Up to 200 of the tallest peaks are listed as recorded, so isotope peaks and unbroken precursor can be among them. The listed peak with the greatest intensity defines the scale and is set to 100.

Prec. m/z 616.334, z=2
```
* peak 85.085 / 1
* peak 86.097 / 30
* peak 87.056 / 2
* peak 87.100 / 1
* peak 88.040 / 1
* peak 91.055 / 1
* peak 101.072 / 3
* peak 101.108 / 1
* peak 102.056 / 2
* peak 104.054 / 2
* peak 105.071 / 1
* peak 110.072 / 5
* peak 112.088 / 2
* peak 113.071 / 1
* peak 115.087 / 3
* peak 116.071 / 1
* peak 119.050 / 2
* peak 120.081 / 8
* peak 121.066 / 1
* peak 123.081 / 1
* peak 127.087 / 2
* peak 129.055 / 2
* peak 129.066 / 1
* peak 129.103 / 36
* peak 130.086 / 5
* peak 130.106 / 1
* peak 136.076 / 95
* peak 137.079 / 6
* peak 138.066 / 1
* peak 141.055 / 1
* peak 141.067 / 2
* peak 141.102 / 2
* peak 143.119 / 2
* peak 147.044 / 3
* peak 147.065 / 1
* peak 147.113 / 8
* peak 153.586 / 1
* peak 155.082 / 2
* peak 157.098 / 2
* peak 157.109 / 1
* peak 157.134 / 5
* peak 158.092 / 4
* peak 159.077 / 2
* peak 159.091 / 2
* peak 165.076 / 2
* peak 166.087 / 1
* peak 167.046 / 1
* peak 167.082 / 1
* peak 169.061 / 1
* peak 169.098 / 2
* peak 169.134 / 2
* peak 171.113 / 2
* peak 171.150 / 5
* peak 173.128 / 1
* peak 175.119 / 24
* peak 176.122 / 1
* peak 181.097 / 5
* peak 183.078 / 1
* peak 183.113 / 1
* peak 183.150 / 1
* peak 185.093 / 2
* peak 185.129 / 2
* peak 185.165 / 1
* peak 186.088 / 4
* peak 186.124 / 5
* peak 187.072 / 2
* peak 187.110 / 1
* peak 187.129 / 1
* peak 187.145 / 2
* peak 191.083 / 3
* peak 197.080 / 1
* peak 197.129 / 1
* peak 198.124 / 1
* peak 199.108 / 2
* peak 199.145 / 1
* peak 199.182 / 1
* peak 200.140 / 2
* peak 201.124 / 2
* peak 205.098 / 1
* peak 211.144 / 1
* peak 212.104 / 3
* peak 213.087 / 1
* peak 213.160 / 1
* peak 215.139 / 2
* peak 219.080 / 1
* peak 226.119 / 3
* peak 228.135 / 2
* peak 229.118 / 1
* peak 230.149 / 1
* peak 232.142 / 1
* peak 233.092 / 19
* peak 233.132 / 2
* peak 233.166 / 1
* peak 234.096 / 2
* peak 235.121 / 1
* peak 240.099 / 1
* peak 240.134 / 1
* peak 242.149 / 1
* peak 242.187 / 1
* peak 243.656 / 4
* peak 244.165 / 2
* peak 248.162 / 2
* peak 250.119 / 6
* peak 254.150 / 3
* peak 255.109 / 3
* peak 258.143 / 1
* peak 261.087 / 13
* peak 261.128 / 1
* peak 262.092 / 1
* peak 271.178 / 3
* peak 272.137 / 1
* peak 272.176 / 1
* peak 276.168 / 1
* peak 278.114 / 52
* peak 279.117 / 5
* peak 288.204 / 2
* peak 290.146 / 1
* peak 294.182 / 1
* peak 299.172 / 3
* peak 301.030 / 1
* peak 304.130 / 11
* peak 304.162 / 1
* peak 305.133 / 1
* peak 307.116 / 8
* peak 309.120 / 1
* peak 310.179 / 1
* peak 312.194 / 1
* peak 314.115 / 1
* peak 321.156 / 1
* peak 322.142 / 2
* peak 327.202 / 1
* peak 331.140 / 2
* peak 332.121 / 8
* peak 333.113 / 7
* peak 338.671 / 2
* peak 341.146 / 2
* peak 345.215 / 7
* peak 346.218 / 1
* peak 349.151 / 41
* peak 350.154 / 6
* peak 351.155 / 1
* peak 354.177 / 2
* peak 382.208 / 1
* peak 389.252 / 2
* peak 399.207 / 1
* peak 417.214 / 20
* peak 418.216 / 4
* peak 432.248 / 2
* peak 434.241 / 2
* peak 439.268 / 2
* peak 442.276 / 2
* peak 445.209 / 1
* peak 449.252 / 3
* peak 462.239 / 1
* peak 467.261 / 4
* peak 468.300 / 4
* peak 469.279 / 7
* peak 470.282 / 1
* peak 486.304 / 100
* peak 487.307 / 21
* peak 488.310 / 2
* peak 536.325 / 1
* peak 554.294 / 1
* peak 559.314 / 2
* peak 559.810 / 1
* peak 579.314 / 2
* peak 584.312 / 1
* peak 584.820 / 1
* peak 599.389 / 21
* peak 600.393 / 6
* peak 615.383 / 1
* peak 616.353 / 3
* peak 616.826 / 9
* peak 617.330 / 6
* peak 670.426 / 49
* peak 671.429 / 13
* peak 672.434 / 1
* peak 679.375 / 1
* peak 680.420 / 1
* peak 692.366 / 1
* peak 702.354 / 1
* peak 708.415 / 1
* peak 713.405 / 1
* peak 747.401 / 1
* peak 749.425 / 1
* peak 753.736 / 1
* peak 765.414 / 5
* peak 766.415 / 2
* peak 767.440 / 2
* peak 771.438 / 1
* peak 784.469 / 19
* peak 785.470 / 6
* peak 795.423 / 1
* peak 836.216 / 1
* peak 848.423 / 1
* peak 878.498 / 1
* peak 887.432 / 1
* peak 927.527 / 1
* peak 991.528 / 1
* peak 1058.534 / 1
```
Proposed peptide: (pyro)-QGGKISVFSPTK (confidence 0.90)
Modifications: cyclisation to pyroglutamate on the N-terminus | Chemical formula: C56H90N14O17 | Theoretical neutral mass: 1230.6608 Da | Explained intensity: 14% | Bond coverage: 9 of 11 | Taxon: Nitrospira moscoviensis | Precursor neutral mass: 1230.653 Da | Order not fixed by the main ion series: Q1-G2, G3-K4
Ion assignments:
ion	m/z
y1-H2O	129.103
imm(L/I)	86.097
imm(F)	120.081
y1	147.113
y3	345.215
y7	765.414
y1-NH3	130.086
b5	467.261
imm(Q)	101.072
b5-H2O	449.252
y4	432.248
a5	439.268
b4	354.177
y2	248.162
y5	579.314
a2	141.067
y7 M+1	766.415
y1-H2O M+1	130.106
y8	878.498
y7-H2O	747.401
y2-H2O	230.149
imm(K)	101.108
b2	169.061
y3-H2O	327.202
b6	554.294
imm(L/I) M+1	87.100
y3 M+1	346.218

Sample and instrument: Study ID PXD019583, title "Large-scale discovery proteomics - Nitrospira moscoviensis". Origin (species): Nitrospira moscoviensis. Sample conditions: strain: M-1; genome: NZ_CP011801.1; material: cells; medium: NOB mineral salts medium with nitrite; setting: membrane bioreactor, steady state; extract: membrane protein fraction (DDM solubilised). The digest was prepared with trypsin. The mass spectrometer was Q Exactive.